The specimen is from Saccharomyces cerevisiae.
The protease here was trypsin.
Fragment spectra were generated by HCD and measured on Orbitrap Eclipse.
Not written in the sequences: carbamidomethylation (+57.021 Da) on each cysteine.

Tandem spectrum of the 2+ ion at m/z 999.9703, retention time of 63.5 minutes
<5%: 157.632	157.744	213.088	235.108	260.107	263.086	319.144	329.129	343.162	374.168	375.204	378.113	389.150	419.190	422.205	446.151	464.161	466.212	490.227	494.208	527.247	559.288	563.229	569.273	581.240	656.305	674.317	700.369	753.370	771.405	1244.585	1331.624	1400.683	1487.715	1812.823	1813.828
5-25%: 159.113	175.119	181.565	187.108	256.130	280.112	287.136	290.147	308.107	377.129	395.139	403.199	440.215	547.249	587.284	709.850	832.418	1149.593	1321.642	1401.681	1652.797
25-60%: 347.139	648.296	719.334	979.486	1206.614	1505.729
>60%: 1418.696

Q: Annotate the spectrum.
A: y1+ +R at 175.119; y2+ +D at 290.147; y3+ +E at 419.190; y4+ +A at 490.227; y5+ +G at 547.249; y6+ +T at 648.296; y7+ +A at 719.334; y8+ +L at 832.418; y9+ +F at 979.486; y10+ +K[Acetyl] at 1149.593; y11+ +G at 1206.614; y12+ +D at 1321.642; y13+ +P at 1418.696; y13++ at 709.850; y14+ +S at 1505.729; y14++ at 753.370; y15+ +F at 1652.797; y16+ +C at 1812.823; b2+ +SV at 187.108; b3+ +C at 347.139; b4+ +F at 494.208; b5+ +S at 581.240; y13-H2O+ at 1400.683; y13-NH3+ at 1401.681; y14-H2O+ at 1487.715; b3-H2O+ at 329.129; b5-H2O+ at 563.229; a2+ at 159.113; a3+ at 319.144; a4+ at 466.212; internal-PD at 213.088; internal-FS at 235.108; internal-VC at 260.107; internal-CF-CO at 280.112; internal-CF at 308.107; internal-DGK[Acetyl] at 343.162; internal-GK[Acetyl]F at 375.204; internal-CFS-H2O at 377.129; internal-CFS at 395.139; internal-PDGK[Acetyl] at 440.215; internal-PDGK[Acetyl]F at 587.284; internal-PDGK[Acetyl]FL at 700.369; y16+ isotope at 1813.828

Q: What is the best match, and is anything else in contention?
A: SVCFSPDGK[Acetyl]FLATGAEDR (confident, 99%)

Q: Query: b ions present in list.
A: b2, b3, b4 and b5.

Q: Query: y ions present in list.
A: y1, y2, y3, y4, y5, y6, y7, y8, y9, y10, y11, y12, y13, y14, y15 and y16.